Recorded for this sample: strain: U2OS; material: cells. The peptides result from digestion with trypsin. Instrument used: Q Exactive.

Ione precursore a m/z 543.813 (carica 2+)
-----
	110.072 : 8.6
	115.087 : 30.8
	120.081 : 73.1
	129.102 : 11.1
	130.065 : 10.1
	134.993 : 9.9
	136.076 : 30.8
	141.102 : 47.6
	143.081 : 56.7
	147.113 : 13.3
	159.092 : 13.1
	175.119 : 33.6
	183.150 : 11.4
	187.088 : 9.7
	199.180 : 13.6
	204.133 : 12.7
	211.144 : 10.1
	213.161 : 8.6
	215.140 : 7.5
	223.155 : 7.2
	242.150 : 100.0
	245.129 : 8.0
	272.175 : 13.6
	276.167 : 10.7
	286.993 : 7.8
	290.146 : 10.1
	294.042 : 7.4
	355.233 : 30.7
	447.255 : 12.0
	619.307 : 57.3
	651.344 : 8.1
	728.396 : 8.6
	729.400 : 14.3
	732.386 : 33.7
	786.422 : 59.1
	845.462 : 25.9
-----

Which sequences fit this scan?
QLLLQRC(+57.02)R
Certainty: strong, 95%

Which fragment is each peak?
y1+ 175.119, b2+ 242.150, b3+ 355.233, y4+ 619.307, y5+ 732.386, y6+ 845.462

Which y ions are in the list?
y1, y4, y5 and y6.

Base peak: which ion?
m/z 242.150 is labelled b2+, which refers to the first 2 residues (QL), charge 1+.